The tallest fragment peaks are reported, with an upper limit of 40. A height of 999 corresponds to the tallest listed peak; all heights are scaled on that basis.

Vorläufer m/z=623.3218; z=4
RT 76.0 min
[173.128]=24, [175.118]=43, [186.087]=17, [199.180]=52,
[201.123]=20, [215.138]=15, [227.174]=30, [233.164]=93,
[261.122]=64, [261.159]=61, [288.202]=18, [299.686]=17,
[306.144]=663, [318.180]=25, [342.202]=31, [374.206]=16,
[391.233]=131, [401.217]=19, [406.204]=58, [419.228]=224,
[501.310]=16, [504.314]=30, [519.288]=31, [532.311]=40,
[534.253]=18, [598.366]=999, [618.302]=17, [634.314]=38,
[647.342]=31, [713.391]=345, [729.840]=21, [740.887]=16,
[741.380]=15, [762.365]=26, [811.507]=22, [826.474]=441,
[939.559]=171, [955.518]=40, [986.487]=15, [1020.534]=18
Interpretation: TVNREELLKQAESVMQDLGSSR (probable)
Calculated monoisotopic mass: 2489.2544 Da | Explained intensity: 8% | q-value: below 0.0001 | Measured neutral mass: 2489.258 Da
Peak labels:
- a2, 173.128
- y1, 175.118
- b2, 201.123
- y4, 406.204
- y5, 519.288
- y6, 634.314
- b13-H2O++, 740.887
- b13-NH3++, 741.380
- y7, 762.365
- b8, 955.518
- b17++, 986.487

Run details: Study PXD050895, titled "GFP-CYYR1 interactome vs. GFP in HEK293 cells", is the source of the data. This sample is of Homo sapiens origin. The digesting enzyme was trypsin. Spectra from Q Exactive HF-X, fragmentation method HCD.